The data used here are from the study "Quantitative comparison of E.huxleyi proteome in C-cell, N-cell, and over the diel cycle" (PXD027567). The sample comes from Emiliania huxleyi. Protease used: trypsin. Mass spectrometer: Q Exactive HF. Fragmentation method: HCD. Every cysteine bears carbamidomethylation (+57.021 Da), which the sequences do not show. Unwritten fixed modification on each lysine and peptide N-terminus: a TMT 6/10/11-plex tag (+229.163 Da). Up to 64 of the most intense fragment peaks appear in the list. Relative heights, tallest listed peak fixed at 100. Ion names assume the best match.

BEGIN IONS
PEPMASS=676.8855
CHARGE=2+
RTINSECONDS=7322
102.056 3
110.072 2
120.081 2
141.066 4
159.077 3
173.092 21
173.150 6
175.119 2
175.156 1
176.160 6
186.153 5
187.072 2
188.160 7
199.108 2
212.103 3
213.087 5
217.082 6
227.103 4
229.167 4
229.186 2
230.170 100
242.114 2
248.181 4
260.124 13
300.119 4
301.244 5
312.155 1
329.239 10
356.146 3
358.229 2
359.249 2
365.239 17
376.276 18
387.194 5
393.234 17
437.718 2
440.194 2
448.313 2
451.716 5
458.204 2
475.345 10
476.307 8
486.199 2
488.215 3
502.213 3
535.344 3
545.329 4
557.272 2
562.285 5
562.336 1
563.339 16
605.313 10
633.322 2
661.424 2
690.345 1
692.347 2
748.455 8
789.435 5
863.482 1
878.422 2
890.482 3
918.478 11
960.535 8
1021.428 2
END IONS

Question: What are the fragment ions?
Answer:
* 376.276 = y1
* 475.345 = y2
* 661.424 = y3
* 748.455 = y4
* 863.482 = y5
* 960.535 = y6
* 393.234 = b1
* 605.313 = b3
* 692.347 = b4
* 878.422 = b5
* 359.249 = y1-NH3
* 365.239 = a1
* 300.119 = internal PDS
* 486.199 = internal PDSW
* 488.215 = internal DSWV
* 230.170 = tag ion

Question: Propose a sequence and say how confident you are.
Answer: YPDSWVK (prob. 0.99)

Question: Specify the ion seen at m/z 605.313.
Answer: That peak, m/z 605.313, is b3: the first 3 residues (YPD), charge 1+.

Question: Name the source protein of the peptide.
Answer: C2 domain-containing protein (EMIHUDRAFT_469061, R1EZ18), residues 250 to 256; it is shared, with other genes numbering 2.